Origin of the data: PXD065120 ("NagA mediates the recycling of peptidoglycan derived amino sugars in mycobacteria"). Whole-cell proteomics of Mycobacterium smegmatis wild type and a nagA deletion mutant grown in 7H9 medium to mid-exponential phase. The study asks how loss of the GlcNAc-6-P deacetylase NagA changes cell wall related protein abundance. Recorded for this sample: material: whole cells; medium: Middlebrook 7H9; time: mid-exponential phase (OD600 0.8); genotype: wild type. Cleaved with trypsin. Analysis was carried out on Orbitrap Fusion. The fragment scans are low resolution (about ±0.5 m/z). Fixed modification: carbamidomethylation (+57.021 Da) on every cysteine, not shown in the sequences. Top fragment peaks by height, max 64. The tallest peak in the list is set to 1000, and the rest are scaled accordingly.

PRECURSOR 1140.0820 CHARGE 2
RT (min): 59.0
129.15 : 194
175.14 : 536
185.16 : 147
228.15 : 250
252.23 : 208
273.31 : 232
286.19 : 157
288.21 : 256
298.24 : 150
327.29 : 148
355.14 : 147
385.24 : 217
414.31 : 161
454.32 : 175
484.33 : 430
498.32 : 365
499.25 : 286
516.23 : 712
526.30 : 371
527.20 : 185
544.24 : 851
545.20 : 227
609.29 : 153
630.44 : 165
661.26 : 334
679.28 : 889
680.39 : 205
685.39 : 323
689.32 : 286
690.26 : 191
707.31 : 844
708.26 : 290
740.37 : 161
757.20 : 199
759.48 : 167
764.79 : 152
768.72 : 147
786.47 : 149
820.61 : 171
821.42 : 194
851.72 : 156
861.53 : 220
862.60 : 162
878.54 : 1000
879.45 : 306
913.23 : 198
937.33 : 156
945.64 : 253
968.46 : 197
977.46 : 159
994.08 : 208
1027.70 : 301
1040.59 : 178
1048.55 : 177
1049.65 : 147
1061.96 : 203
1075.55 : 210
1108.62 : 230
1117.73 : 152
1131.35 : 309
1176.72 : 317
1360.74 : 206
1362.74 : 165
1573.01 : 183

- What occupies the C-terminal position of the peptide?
  Arginine (R).

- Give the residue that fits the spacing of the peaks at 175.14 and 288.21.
  The two peaks differ by 113.07; this matches leucine or isoleucine (L/I), residue mass 113.08.

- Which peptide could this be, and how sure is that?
  1. EYNHYPLSVQAVPGHELGLR (0.99)

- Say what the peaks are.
  175.14 -> y1; 288.21 -> y2; 327.29 -> y3-H2O; 516.23 -> a4; 526.30 -> b4-H2O; 544.24 -> b4; 545.20 -> b4+i; 679.28 -> a5; 689.32 -> b5-H2O; 707.31 -> b5; 708.26 -> b5+i; 861.53 -> y8-NH3; 878.54 -> y8; 879.45 -> y8+i; 977.46 -> y9; 994.08 -> y18^2; 1048.55 -> y10; 1049.65 -> y10+i; 1075.55 -> a9 or y19^2; 1131.35 -> prec-H2O^2; 1176.72 -> y11; 1362.74 -> y13; 1573.01 -> y15